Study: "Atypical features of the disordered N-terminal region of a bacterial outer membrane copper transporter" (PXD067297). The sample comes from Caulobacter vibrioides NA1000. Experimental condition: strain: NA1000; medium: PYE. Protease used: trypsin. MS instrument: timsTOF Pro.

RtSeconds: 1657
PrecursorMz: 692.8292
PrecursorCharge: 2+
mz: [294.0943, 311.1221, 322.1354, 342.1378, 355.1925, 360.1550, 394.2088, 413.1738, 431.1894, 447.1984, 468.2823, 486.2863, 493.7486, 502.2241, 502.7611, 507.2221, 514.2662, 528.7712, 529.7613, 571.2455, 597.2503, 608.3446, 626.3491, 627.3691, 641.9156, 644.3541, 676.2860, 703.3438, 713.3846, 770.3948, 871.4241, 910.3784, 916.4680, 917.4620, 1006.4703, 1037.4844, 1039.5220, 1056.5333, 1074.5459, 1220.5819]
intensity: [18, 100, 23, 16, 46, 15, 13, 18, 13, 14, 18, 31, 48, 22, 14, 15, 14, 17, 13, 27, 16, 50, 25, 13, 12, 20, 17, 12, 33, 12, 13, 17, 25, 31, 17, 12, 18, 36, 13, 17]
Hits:
1. LTLSASASGQSAYE [0.80]
2. something unlisted [0.20]
Measured neutral mass: 1383.644 Da
Explained peaks: 311.1221 y2, 1056.5333 b12-H2O, 713.3846 b8-H2O, 486.2863 b5, 626.3491 b7-H2O, 916.4680 b10, 322.1354 internal SAY, 644.3541 b7, 468.2823 b5-H2O, 1220.5819 b13-NH3, 597.2503 y5, 1074.5459 b12, 770.3948 b9-H2O